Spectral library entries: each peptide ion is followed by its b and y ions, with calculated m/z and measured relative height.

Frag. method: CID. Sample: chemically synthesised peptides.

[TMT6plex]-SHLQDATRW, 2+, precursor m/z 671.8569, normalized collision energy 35
317.202 8 b1+
348.206 3 b4++
361.198 2 y2+
405.719 10 b5++
441.238 7 b6++
445.230 1 y7++
454.261 14 b2+
462.246 3 y3+
491.761 3 b7++
513.759 4 y8++
533.283 91 y4+
567.345 15 b3+
569.812 44 b8++
648.310 10 y5+
695.404 12 b4+
776.369 11 y6+
810.431 100 b5+
881.468 7 b6+
889.453 11 y7+
982.516 4 b7+
1026.512 14 y8+

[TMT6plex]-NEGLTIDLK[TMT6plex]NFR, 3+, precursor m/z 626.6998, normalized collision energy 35
322.187 2 y2+
344.213 3 b1+
436.230 2 y3+
453.790 100 y5++
473.256 6 b2+
511.303 5 y6++
530.277 5 b3+
567.845 5 y7++
618.369 7 y8++
643.361 6 b4+
703.422 14 y10++
721.935 8 b9++
744.409 5 b5+
767.943 4 y11++
778.956 10 b10++
793.488 1 y4+
852.490 17 b11++
857.493 2 b6+
906.572 2 y5+
972.520 26 b7+
1021.599 1 y6+

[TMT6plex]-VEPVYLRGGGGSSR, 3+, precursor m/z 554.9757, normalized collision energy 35
175.119 11 y1+
262.151 3 y2+
329.239 18 b1+
349.183 2 y3+
367.189 3 y8++
406.204 6 y4+
423.731 9 y9++
458.281 62 b2+
463.226 8 y5+
505.262 21 y10++
520.247 20 y6+
543.829 61 b7++
572.340 5 b8++
577.269 73 y7+
600.851 5 b9++
603.323 100 y12++
629.361 9 b10++
654.402 55 b4+
657.872 33 b11++
667.844 45 y13++
701.388 38 b12++
733.370 5 y8+
744.904 94 b13++
817.466 33 b5+
930.550 8 b6+

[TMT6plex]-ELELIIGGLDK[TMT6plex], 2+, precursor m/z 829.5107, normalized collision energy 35
359.213 62 b1+
376.276 100 y1+
472.297 69 b2+
491.303 5 y2+
529.345 3 y8++
593.866 4 y9++
601.339 18 b3+
604.387 4 y3+
650.408 2 y10++
661.408 8 y4+
714.424 35 b4+
718.430 14 y5+
831.514 2 y6+
940.592 8 b6+
944.598 11 y7+
997.613 3 b7+
1054.635 4 b8+
1057.682 31 y8+
1167.719 4 b9+
1186.724 43 y9+
1282.746 56 b10+
1299.808 34 y10+

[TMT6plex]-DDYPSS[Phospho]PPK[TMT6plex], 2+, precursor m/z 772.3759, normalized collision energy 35
345.197 6 b1+
376.276 30 y1+
460.224 31 b2+
461.236 4 y6++
473.328 6 y2+
570.381 100 y3+
623.287 23 b3+
720.340 2 b4+
737.380 2 y4+
807.372 2 b5+
824.412 3 y5+
921.464 7 y6+
974.371 1 b6+
1084.528 10 y7+
1199.555 2 y8+